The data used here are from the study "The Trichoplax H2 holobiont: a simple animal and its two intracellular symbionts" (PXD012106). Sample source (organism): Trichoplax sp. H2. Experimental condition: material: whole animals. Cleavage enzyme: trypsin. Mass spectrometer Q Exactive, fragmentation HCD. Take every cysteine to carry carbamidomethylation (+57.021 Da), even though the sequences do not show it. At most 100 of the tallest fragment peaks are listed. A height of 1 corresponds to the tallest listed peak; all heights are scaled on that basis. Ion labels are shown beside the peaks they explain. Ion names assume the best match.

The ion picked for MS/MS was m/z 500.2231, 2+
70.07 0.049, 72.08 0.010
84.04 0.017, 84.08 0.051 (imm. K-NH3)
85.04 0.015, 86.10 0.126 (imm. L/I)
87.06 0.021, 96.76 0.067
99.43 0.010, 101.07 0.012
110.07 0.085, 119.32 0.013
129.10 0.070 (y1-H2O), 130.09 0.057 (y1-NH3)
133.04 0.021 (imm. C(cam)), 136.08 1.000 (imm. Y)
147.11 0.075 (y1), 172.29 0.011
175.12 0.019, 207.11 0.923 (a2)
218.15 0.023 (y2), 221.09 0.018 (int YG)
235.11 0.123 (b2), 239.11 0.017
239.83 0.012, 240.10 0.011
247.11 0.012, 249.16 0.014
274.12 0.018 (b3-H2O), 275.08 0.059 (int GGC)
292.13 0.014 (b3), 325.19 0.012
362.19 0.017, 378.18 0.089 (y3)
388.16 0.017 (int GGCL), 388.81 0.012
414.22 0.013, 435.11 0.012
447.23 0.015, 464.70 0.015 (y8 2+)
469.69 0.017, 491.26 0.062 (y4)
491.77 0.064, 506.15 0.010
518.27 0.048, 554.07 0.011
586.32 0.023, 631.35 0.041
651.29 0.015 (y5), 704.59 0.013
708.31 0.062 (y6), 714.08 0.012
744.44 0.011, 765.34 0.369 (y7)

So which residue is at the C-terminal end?
Lysine, symbol K.

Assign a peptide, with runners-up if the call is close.
AYGGCLCAK
Estimated confidence: 0.99
Could also be: none in contention